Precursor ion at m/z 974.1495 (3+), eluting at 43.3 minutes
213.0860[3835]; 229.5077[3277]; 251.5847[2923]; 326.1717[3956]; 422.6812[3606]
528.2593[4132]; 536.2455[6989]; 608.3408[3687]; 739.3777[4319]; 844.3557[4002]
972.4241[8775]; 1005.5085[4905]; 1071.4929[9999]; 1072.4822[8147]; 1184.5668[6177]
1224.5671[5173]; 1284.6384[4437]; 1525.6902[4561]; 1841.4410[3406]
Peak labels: 608.3408 [y5]; 739.3777 [y6]; 528.2593 [b4]; 844.3557 [b7]; 422.6812 [b7^2+]; 972.4241 [b8]; 1071.4929 [b9]; 536.2455 [b9^2+]; 1184.5668 [b10]
ID: HYNISNDQVLVIGDAENDIAMLSNFK
Certainty: probable, 90%
Not ruled out: none
PTMs: none; Calculated mass: 2919.4073 Da; Measured neutral mass: 2919.427 Da; Residues whose order the peaks leave open: H1-I4, S5-D7, V11-A20, L22-K26

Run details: Conditions of this sample: organism: Plasmodium falciparum; strain: NF54; extract: streptavidin pull-down of biotinylated proteins; method: nanoLC-MS/MS Orbitrap Exploris 480 DDA positive mode. Proteins were subjected to digestion with trypsin. MS2 fragmentation method: HCD.